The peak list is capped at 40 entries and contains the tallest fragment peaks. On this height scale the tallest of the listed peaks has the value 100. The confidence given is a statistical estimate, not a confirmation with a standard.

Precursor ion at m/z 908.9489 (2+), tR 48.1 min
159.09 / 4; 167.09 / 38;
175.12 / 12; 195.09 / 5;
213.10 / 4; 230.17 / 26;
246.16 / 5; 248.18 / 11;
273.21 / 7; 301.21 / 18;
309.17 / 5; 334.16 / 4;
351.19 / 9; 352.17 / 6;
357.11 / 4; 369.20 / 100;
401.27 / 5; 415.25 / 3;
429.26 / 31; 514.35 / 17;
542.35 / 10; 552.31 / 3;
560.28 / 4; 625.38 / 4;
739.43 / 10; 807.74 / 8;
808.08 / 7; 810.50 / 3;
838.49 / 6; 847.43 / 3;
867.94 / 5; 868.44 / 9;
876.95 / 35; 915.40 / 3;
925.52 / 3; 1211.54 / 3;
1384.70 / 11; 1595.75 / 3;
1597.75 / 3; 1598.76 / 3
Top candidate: [+229.1629]-AQIM[+15.9949]NVSWSADH[+57.0215]R - 90%
Calculated mass: 1815.8889 Da
Intensity explained: 71%
Bond coverage: 6 of 12
From protein: Lipoamide acyltransferase component of branched-chain alpha-keto acid dehydrogenase complex, mitochondrial (Dbt, P53395)
Location: 441-453
Taxon: Mus musculus
Observed mass: 1815.883 Da
Ion assignments:
y_2 369.20
parent-CH4SO^2+ 876.95
b_2 429.26
tag ion 230.17
b_1 301.21
a_3 514.35
y_1 175.12
b_11-CH4SO 1384.70
b_5-CH4SO 739.43
b_3 542.35
y_2-H2O 351.19
a_1 273.21
b_6-CH4SO 838.49
y_2-NH3 352.17
a_2 401.27
immonium W 159.09
b_4-CH4SO 625.38
b_7-CH4SO 925.52
y_7 915.40

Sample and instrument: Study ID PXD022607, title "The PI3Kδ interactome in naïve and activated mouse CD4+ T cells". Sample source (organism): Mus musculus. Conditions of this sample: material: CD4+ T cell blasts; extract: streptavidin affinity purification; mixed: p110δ-AviTag vs control pull-down, unstimulated vs TCR-stimulated. Digested with trypsin. Spectra from Q Exactive Plus, fragmentation method HCD.